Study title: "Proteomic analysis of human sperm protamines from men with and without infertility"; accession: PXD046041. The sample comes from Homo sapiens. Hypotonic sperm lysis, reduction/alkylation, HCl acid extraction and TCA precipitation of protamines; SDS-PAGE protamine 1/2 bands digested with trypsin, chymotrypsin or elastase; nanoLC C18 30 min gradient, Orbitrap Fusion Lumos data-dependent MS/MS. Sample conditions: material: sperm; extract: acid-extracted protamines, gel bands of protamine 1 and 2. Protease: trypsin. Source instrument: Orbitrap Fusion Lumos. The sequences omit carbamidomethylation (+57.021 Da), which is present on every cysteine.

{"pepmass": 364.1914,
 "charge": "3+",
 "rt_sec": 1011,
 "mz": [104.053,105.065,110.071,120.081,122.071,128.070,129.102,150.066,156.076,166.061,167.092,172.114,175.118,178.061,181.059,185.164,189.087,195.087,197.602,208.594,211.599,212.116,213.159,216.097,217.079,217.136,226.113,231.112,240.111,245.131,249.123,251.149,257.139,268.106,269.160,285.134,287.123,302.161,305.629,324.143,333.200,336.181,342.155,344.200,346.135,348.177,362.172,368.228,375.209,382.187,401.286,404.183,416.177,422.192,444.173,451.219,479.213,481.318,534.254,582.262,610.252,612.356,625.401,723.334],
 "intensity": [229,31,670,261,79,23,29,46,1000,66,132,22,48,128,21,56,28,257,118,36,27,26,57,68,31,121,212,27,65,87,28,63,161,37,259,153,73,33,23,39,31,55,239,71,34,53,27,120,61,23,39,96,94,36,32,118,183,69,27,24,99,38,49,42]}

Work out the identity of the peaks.
104.05 (imm. M), 110.07 (imm. H), 120.08 (imm. F), 156.08 (y1), 167.09 (a2), 185.16 (internal IV-CO), 195.09 (b2), 213.16 (internal IV), 217.14 (internal MI-CO), 240.11 (b4^2), 245.13 (internal MI), 251.15 (y2-H2O), 257.14 (internal HF-CO), 269.16 (y2), 285.13 (internal HF), 305.63 (b5^2), 324.14 (b3-H2O), 342.16 (b3), 344.20 (internal MIV), 362.17 (b6^2), 368.23 (y3), 375.21 (y6^2), 382.19 (internal HMI), 416.18 (internal FHM), 422.19 (internal HFH), 451.22 (a4), 479.21 (b4), 582.26 (a5), 610.25 (b5), 612.36 (y5), 723.33 (b6)

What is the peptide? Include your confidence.
GHFHMIVIH
Chance of being right: 99%

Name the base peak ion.
The ion y1 gives the peak at m/z 156.076; it corresponds to the last residue (H), charge 1+.

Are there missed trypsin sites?
Count: 0.

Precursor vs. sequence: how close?
With a calculated m/z of 364.1920, the error comes to -1.7 ppm.

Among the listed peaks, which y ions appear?
y1, y2, y3, y5 and y6.